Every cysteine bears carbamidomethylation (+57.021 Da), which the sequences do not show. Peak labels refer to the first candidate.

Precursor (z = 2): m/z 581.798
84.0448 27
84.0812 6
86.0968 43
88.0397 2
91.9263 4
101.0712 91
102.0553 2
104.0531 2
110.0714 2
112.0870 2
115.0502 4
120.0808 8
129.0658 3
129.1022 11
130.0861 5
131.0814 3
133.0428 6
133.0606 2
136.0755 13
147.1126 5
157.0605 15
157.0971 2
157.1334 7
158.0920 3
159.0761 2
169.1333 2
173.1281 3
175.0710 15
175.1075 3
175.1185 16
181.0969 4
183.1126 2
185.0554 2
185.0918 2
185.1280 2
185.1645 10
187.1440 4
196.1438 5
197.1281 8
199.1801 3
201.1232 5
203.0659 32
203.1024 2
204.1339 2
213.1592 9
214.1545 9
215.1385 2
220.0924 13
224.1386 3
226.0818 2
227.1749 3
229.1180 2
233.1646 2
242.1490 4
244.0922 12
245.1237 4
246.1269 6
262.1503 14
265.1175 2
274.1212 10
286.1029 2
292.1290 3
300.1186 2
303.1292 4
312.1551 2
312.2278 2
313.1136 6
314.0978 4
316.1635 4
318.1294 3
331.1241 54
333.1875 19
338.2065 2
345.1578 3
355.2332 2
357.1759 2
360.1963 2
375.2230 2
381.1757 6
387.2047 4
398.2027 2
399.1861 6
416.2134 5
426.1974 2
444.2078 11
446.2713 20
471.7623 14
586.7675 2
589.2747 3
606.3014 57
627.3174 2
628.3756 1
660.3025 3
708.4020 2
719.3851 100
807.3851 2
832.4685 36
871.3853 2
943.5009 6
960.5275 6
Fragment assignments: 175.1185 y1 +R | 262.1503 y2 +S | 333.1875 y3 +A | 446.2713 y4 +I | 606.3014 y5 +C | 719.3851 y6 +L | 360.1963 y6 2+ | 832.4685 y7 +I | 960.5275 y8 +Q | 203.0659 b2 +SD | 331.1241 b3 +Q | 444.2078 b4 +I | 158.0920 y1-NH3 | 245.1237 y2-NH3 | 316.1635 y3-NH3 | 589.2747 y5-NH3 | 943.5009 y8-NH3 | 471.7623 y8-H2O 2+ | 185.0554 b2-H2O | 313.1136 b3-H2O | 314.0978 b3-NH3 | 426.1974 b4-H2O | 175.0710 a2 | 303.1292 a3 | 416.2134 a4 | 131.0814 int AS-CO | 157.1334 int IA-CO | 159.0761 int AS | 185.1280 int IA | 199.1801 int IL-CO | 214.1545 int QI-CO | 227.1749 int IL | 242.1490 int QI | 244.0922 int DQ | 246.1269 int LC-CO | 274.1212 int LC | 345.1578 int CIA | 355.2332 int QIL | 357.1759 int DQI | 387.2047 int ILC | 84.0448 imm(Q-NH3) | 86.0968 imm(L/I) | 88.0397 imm(D) | 101.0712 imm(Q) | 112.0870 imm(R-NH3) | 133.0428 imm(C(cam))
Suggested sequence: SDQILCIASR (prob. 99%)
Mods: only the fixed ones | Chemical formula: C47H83N15O17S | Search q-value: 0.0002 | Protein: Probable butyrate kinase (buk, B5Y8N0) | Organism: Coprothermobacter proteolyticus | Order not shown by the fragments: S1-D2

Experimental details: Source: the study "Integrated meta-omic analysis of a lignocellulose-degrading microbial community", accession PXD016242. Experimental condition: organism: SEM1b microbial consortium (Ruminiclostridium thermocellum, Coprothermobacter proteolyticus, Methanothermobacter thermautotrophicus and others); material: cells from culture; medium: spruce cellulose medium; time: 18 h. Proteins were subjected to digestion with trypsin. Instrument: Q Exactive, HCD.